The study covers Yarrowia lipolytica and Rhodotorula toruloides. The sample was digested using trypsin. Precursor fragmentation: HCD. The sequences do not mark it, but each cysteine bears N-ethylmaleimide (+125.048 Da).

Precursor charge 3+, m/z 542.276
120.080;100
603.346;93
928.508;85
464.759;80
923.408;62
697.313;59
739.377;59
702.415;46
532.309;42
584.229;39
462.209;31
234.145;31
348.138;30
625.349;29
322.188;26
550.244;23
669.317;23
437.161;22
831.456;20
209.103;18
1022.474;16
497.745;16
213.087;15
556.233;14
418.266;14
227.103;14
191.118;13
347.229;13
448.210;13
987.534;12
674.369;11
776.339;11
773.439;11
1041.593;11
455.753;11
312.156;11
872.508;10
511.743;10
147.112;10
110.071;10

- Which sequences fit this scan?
  FCAHLPEVANAISK
Estimated confidence: almost certain
Alternative assignments: -

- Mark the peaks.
  immonium F: 120.080
y6: 603.346
y9: 928.508
y9++: 464.759
b7: 923.408
b5: 697.313
y13++: 739.377
y7: 702.415
y5: 532.309
b4: 584.229
b7++: 462.209
y2: 234.145
a2: 348.138
y12++: 625.349
int AHL: 322.188
int CAHL: 550.244
a5: 669.317
int CAH: 437.161
y8: 831.456
int AH: 209.103
b8: 1022.474
a4: 556.233
y4: 418.266
int PE: 227.103
y3: 347.229
y10: 1041.593
y9-H2O++: 455.753
b8++: 511.743
y1: 147.112
immonium H: 110.071

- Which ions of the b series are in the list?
  b4, b5, b7 and b8.

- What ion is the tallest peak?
  That peak, m/z 120.080, is immonium F: the immonium ion of phenylalanine.